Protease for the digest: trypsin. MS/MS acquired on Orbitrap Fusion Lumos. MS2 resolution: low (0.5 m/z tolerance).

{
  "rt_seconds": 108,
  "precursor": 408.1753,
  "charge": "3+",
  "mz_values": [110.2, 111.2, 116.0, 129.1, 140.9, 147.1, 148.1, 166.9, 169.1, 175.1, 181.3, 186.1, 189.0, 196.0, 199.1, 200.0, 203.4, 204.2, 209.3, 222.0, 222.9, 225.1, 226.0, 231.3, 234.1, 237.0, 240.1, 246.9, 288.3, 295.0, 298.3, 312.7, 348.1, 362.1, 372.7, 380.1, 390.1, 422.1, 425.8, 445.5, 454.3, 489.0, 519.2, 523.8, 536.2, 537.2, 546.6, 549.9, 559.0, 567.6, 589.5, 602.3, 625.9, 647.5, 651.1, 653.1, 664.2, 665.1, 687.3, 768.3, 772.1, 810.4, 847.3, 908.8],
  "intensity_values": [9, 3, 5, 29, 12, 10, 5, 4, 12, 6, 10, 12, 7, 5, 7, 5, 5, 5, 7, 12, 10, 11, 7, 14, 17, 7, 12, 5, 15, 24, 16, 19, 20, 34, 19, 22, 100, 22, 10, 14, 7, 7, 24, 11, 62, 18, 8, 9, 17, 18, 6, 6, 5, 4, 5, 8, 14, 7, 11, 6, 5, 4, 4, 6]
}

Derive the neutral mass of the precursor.
1221.504 Da, found by subtracting 1.00728 from the m/z and multiplying the difference by 3.

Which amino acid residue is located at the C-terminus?
Arginine, i.e. R.

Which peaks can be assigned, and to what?
y1 +R (175.1); y3 +C[+57.0215]S (422.1); y4 +N (536.2); y5 +K (664.2); y6^2 +D (390.1); b2 +AN (186.1); b6 (687.3); y8^2 or y4-17 (519.2); y4 iso1 (537.2); y5 iso1 (665.1)

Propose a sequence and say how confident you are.
ANEEDKNC[+57.0215]SR (99%)